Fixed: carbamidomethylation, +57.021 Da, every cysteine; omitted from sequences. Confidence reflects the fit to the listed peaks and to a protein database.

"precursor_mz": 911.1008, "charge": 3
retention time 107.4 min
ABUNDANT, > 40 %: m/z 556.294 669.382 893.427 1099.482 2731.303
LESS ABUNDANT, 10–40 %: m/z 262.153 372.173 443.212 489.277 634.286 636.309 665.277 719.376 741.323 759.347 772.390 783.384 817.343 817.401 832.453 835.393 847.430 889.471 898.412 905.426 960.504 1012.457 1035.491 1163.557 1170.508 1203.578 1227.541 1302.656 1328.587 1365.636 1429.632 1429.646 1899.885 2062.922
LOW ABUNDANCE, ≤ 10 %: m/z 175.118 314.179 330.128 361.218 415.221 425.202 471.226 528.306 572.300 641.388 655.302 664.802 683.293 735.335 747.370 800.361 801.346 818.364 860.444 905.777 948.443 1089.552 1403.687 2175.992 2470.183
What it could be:
- IAEELIYGAENVTTGASNDFM(+15.99)QVSR	confident
Mods: oxidation on M21
Precursor mass error: -0.0 ppm
Matched intensity: 60%
Bonds covered: 21 of 24
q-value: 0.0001
Order not shown by the fragments: I1-E4
Assignments: 1099.482 [y9], 669.382 [b6], 556.294 [b5], 1012.457 [y8], 1227.541 [y11], 443.212 [b4], 262.153 [y2], 832.453 [b7], 1328.587 [y12], 1429.632 [y13], 960.504 [b9], 898.412 [y7], 1302.656 [b12], 783.384 [y6], 1899.885 [y18], 636.309 [y5], 2062.922 [y19], 1035.491 [y9-64], 489.277 [y4], 1170.508 [y10], 1365.636 [y13-64], 905.426 [precursor-17^3+], 889.471 [b8], 1203.578 [b11], 361.218 [y3], 1089.552 [b10], 2175.992 [y20], 2470.183 [b23], 528.306 [a5], 1403.687 [b13], 175.118 [y1], 664.802 [y12^2+], 330.128 [int AEE], 641.388 [a6], 425.202 [b4-18], 415.221 [a4]

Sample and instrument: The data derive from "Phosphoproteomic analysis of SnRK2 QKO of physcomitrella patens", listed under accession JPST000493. Experimental condition: organism: Physcomitrella patens. Peptides were generated by digestion with trypsin. Mass spectrometer used: TripleTOF 5600.